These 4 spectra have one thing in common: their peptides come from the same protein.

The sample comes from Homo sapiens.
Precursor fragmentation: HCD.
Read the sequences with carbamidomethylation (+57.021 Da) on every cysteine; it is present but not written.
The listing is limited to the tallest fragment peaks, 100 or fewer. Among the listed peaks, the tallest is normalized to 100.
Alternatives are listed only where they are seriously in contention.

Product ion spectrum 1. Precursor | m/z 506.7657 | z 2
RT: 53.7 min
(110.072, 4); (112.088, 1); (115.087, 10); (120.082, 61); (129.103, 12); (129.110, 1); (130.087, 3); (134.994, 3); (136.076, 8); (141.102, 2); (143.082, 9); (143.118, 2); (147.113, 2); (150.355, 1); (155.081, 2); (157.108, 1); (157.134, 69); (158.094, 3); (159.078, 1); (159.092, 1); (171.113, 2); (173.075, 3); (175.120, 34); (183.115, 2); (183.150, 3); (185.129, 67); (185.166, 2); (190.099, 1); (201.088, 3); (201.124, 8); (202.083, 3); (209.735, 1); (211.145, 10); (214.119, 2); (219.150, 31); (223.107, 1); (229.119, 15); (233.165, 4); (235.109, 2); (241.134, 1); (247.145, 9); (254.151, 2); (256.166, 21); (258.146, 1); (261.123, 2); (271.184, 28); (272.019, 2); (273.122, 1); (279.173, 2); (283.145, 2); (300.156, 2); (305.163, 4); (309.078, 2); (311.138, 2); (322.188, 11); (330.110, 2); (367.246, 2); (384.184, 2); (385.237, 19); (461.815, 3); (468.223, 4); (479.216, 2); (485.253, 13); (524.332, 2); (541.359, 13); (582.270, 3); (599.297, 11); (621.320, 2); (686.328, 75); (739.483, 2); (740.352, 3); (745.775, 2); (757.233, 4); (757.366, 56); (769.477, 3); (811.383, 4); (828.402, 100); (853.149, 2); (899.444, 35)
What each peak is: 828.402 [y7+], 686.328 [y5+], 157.134 [a2+], 185.129 [b2+], 120.082 [immonium F], 757.366 [y6+], 899.444 [y8+], 175.120 [y1+], 256.166 [b3+], 485.253 [y3+], 322.188 [y2+], 599.297 [y4+], 115.087 [AA-CO internal], 143.082 [AA internal], 136.076 [immonium Y], 811.383 [y7-NH3+], 305.163 [y2-NH3+], 468.223 [y3-NH3+], 158.094 [y1-NH3+], 582.270 [y4-NH3+], 202.083 [SN internal], 283.145 [YF-CO internal], 214.119 [AAA internal], 311.138 [YF internal], 157.108 [y1-H2O+], 273.122 [ASN internal], 159.078 [AS internal], 112.088 [immonium R-NH3]
Possible identities:
1. LAAASNYFR 99%

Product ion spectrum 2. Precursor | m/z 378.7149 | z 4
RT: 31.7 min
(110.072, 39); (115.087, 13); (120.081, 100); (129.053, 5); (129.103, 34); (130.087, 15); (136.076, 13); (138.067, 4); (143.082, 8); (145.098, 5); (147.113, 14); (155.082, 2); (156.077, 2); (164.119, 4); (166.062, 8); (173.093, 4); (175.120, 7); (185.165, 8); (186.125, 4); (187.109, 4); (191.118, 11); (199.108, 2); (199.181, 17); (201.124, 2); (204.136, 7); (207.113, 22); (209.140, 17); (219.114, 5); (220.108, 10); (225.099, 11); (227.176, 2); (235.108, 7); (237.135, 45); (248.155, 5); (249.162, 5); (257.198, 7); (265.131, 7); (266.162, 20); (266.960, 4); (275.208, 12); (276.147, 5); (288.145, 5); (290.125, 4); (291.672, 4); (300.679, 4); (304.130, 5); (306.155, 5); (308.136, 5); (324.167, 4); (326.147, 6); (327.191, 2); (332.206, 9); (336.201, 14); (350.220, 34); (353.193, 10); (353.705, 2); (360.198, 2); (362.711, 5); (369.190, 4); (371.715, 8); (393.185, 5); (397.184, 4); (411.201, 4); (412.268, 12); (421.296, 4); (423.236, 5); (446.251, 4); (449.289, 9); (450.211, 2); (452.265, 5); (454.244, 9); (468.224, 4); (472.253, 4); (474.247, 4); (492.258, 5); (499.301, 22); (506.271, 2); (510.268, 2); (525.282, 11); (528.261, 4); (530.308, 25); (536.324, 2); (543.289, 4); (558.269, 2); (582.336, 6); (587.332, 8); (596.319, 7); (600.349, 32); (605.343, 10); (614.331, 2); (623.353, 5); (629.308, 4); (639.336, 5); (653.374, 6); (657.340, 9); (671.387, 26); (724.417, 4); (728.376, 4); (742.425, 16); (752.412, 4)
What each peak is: 120.081 [immonium F], 237.135 [VH internal], 110.072 [immonium H], 350.220 [b3+], 129.103 [y1-H2O+], 600.349 [y5+], 671.387 [y6+], 207.113 [SF-CO internal], 499.301 [y4+], 266.162 [HK internal], 209.140 [VH-CO internal], 742.425 [y7+], 130.087 [y1-NH3+], 147.113 [y1+], 336.201 [y6++], 115.087 [AA-CO internal], 275.208 [y2+], 412.268 [y3+], 225.099 [SH internal], 191.118 [FA-CO internal], 605.343 [b6-H2O+], 353.193 [SHK internal], 332.206 [b3-H2O+], 449.289 [b4+], 454.244 [TSHK internal], 371.715 [y7++], 185.165 [a2+], 143.082 [AA internal], 257.198 [y2-H2O+], 235.108 [SF internal], 653.374 [y6-H2O+], 582.336 [y5-H2O+], 326.147 [TSH internal], 308.136 [TSH-H2O internal], 219.114 [FA internal], 623.353 [b6+], 423.236 [VHVS internal], 306.155 [HVS-H2O internal], 362.711 [y7-H2O++], 145.098 [AT-CO internal], 187.109 [VS internal], 324.167 [HVS internal], 724.417 [y7-H2O+], 411.201 [HVSS internal], 300.679 [y5++], 173.093 [AT internal], 397.184 [ATSH internal], 752.412 [b7-H2O+], 291.672 [y5-H2O++], 421.296 [a4+], 536.324 [b5+], 327.191 [y6-H2O++], 155.082 [AT-H2O internal]
Possible identities:
1. LVHVSSFAATSHKK 99%

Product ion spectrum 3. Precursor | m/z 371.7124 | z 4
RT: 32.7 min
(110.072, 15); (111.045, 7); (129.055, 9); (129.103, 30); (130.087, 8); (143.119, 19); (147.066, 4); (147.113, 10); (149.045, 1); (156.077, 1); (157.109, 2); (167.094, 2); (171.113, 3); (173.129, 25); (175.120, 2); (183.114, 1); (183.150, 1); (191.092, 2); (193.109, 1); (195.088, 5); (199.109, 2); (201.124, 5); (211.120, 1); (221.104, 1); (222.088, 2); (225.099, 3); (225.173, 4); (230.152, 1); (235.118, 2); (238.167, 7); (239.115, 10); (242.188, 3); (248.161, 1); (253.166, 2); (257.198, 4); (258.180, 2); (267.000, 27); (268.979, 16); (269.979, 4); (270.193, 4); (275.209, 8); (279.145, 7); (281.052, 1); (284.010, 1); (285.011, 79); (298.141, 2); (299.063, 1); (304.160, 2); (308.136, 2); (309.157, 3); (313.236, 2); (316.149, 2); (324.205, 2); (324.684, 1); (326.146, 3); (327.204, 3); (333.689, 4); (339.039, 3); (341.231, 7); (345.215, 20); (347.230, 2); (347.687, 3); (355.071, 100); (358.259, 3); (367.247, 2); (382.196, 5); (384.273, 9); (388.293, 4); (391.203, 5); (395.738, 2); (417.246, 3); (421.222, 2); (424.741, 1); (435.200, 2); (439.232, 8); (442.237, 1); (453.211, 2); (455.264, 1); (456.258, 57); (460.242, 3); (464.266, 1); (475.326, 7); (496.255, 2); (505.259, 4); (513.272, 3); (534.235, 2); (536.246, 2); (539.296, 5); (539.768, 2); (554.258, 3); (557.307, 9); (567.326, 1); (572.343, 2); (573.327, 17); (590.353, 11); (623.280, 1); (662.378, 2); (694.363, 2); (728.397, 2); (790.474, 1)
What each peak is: 456.258 [b4+], 129.103 [y1-H2O+], 573.327 [y5-NH3+], 110.072 [immonium H], 590.353 [y5+], 147.113 [y1+], 557.307 [b5+], 439.232 [b4-NH3+], 275.209 [y2+], 130.087 [y1-NH3+], 238.167 [y4++], 475.326 [y4+], 341.231 [b3+], 391.203 [b7++], 382.196 [b7-H2O++], 539.296 [b5-H2O+], 270.193 [b2+], 388.293 [y3+], 257.198 [y2-H2O+], 505.259 [b9++], 347.687 [b6++], 326.146 [THS internal], 572.343 [y5-H2O+], 539.768 [b10-H2O++], 258.180 [y2-NH3+], 298.141 [SLD-H2O internal], 253.166 [b2-NH3+], 496.255 [b9-H2O++], 453.211 [HSLD internal], 308.136 [THS-H2O internal], 316.149 [SLD internal], 313.236 [a3+], 395.738 [y7++], 324.205 [b3-NH3+], 694.363 [b6+], 455.264 [y8-H2O++], 464.266 [y8++], 790.474 [y7+]
Possible identities:
1. RLADTHSLDSLKK 99%

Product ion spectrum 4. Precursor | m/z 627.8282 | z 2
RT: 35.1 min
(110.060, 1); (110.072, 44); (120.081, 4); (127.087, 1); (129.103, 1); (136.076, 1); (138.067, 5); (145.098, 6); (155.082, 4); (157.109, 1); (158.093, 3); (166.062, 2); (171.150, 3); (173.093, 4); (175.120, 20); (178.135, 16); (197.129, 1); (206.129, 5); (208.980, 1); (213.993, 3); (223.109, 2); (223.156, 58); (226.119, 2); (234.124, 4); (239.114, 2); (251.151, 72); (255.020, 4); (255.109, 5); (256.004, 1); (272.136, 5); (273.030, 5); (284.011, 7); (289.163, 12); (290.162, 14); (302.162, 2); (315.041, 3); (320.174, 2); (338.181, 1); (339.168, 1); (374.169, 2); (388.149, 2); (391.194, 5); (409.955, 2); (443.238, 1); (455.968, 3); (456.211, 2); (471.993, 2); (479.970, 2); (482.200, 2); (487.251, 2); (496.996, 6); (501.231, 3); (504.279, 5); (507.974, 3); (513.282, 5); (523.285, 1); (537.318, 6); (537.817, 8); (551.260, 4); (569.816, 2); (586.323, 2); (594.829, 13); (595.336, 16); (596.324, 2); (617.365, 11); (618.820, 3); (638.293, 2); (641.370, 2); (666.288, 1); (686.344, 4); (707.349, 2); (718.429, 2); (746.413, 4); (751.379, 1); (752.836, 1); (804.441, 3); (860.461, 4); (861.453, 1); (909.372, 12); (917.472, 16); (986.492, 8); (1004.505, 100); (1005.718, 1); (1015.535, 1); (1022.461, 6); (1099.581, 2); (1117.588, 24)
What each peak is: 1004.505 [y9+], 251.151 [b2+], 223.156 [a2+], 110.072 [immonium H], 1117.588 [y10+], 175.120 [y1+], 917.472 [y8+], 617.365 [y5+], 986.492 [y9-H2O+], 504.279 [y4+], 391.194 [y3+], 860.461 [y7+], 746.413 [y6+], 158.093 [y1-NH3+], 618.820 [precursor-H2O++], 638.293 [b6+], 487.251 [y4-NH3+], 374.169 [y3-NH3+], 320.174 [b3-H2O+], 388.149 [SGNE internal], 1099.581 [y10-H2O+], 157.109 [y1-H2O+], 338.181 [b3+], 751.379 [b7+]
Possible identities:
1. HLSGNEIISER 99%

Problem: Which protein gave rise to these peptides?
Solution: Kelch-like protein 6 (KLHL6, Q8WZ60).

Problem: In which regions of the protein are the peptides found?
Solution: LAAASNYFR (90-98), RLADTHSLDSLKK (179-191), HLSGNEIISER (298-308), LVHVSSFAATSHKK (455-468).

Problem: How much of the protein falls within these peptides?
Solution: 47 of 621 residues covered (8%).